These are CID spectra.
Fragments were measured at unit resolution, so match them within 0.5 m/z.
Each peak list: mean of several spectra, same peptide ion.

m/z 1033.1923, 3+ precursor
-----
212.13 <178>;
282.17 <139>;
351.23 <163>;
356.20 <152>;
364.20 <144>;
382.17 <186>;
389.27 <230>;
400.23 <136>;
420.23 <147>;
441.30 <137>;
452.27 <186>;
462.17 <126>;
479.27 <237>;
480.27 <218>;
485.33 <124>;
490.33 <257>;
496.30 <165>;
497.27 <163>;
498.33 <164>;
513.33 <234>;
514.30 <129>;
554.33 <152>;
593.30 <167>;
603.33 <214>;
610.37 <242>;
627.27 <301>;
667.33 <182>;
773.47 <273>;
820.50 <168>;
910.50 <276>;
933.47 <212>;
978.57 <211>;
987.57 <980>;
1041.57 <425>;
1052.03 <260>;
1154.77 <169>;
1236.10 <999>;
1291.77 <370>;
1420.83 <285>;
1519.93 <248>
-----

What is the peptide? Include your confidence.
NPSTNLGPTLEPEEVVEHLMHGILTNQK, probability 99%

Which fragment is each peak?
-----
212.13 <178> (b2);
282.17 <139> (b3-NH3);
351.23 <163> (n/a);
356.20 <152> (n/a);
364.20 <144> (n/a);
382.17 <186> (b4-H2O);
389.27 <230> (y3);
400.23 <136> (b4);
420.23 <147> (n/a);
441.30 <137> (n/a);
452.27 <186> (n/a);
462.17 <126> (n/a);
479.27 <237> (n/a);
480.27 <218> (n/a);
485.33 <124> (n/a);
490.33 <257> (y4);
496.30 <165> (b5-H2O);
497.27 <163> (n/a);
498.33 <164> (b10++);
513.33 <234> (n/a);
514.30 <129> (n/a);
554.33 <152> (n/a);
593.30 <167> (n/a);
603.33 <214> (y5);
610.37 <242> (b6-NH3);
627.27 <301> (b6);
667.33 <182> (b7-NH3);
773.47 <273> (y7);
820.50 <168> (n/a);
910.50 <276> (y8);
933.47 <212> (n/a);
978.57 <211> (b10-NH3 or y17-H2O++);
987.57 <980> (y17++);
1041.57 <425> (y9);
1052.03 <260> (y18++);
1154.77 <169> (y10);
1236.10 <999> (y22++);
1291.77 <370> (y11);
1420.83 <285> (y12);
1519.93 <248> (y13)
-----

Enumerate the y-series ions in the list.
y3, y4, y5, y7, y8, y9, y10, y11, y12, y13, y17, y18 and y22.

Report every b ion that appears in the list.
b2, b4, b6 and b10.